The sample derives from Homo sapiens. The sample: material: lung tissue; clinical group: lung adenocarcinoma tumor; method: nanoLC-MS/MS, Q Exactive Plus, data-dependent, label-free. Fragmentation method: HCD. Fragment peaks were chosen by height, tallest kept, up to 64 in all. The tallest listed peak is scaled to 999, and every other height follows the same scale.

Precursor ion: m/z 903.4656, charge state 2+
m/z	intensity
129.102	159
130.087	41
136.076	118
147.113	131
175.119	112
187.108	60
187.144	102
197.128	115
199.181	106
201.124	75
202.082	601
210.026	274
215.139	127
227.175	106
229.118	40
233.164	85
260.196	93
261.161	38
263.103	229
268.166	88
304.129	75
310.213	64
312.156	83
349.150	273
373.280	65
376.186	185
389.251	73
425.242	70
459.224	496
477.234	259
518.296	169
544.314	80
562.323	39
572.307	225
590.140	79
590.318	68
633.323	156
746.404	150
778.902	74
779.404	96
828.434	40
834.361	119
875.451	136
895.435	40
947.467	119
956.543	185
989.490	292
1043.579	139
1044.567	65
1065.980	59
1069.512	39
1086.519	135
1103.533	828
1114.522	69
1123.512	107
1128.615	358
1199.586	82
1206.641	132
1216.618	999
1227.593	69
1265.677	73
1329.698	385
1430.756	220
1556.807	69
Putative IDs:
1) FDLTIINNEIDETIR, 99%
Mods: none
Explained intensity: 56%
Cleavages seen: 12 of 14
Organism: Homo sapiens
Fragment annotation: [(175.12, "y1"), (187.14, "int. LT-CO"), (197.13, "int. LT-H2O"), (199.18, "int. II-CO"), (201.12, "int. DL-CO"), (215.14, "int. LT"), (227.18, "int. II"), (229.12, "int. DL"), (263.10, "b2"), (376.19, "b3"), (389.25, "y3"), (459.22, "b4-H2O"), (477.23, "b4"), (518.30, "y4"), (562.32, "a5"), (572.31, "b5-H2O"), (590.32, "b5"), (633.32, "y5"), (746.40, "y6"), (875.45, "y7"), (989.49, "y8"), (1103.53, "y9"), (1199.59, "y10-NH3"), (1216.62, "y10"), (1329.70, "y11"), (1430.76, "y12")]